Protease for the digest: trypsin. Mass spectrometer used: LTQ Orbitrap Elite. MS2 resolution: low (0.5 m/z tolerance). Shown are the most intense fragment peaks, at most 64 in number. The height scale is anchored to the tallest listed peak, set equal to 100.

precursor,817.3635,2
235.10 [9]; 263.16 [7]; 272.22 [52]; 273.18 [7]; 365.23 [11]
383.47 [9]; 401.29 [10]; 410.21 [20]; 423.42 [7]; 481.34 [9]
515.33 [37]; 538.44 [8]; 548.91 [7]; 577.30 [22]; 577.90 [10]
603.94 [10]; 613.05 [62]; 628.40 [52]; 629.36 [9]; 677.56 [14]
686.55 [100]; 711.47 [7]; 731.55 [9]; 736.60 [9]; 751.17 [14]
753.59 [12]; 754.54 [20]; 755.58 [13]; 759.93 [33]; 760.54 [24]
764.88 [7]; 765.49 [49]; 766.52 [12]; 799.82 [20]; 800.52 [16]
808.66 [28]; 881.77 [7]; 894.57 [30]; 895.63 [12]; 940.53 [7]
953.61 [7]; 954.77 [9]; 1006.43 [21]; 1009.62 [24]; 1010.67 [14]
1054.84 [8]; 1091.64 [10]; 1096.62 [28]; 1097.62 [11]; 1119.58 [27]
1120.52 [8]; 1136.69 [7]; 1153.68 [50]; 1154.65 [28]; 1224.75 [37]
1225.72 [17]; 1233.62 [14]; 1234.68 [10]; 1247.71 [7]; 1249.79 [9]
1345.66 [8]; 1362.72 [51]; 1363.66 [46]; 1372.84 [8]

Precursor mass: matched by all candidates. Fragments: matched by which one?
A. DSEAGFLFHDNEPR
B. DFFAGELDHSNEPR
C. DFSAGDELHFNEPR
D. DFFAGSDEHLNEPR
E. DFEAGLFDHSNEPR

DFFAGSDEHLNEPR, option D. b and y ions matched to peaks: 7 for A, 19 for B, 10 for C, 23 for D and 10 for E.

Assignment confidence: 0.99
Fragment ions:
  272.22 y2
  401.29 y3
  515.33 y4
  628.40 y5
  765.49 y6
  894.57 y7
  1009.62 y8
  1096.62 y9
  548.91 y9^2
  1153.68 y10
  577.30 y10^2
  1224.75 y11
  613.05 y11^2
  686.55 y12^2
  759.93 y13^2
  263.16 b2
  410.21 b3
  481.34 b4
  538.44 b5
  1006.43 b9
  1119.58 b10
  1233.62 b11
  1362.72 b12
  1136.69 y10-NH3
  677.56 y12-H2O^2
  1345.66 b12-NH3
  235.10 a2
  808.66 precursor-H2O^2
  629.36 y5 M+1
  766.52 y6 M+1
  895.63 y7 M+1
  1010.67 y8 M+1
  1097.62 y9 M+1
  1120.52 b10 M+1
  1154.65 y10 M+1
  1225.72 y11 M+1
  1234.68 b11 M+1
  1363.66 b12 M+1